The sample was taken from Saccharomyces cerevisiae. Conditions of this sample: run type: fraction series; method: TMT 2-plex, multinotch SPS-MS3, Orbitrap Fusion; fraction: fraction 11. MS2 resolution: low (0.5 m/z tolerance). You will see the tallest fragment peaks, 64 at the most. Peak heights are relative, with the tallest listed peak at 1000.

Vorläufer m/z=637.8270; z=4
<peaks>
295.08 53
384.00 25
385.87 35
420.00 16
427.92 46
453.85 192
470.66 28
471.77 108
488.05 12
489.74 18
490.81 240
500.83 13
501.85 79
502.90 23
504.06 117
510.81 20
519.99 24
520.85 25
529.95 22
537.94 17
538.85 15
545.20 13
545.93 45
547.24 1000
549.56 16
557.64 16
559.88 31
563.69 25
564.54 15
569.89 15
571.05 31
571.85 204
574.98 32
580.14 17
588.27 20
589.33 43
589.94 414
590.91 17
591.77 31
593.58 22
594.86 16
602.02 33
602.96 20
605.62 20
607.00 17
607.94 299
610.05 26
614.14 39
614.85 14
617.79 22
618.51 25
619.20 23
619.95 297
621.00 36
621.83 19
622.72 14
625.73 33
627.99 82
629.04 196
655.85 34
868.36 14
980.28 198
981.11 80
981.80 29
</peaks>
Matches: unknown
Neutral mass: 2547.279 Da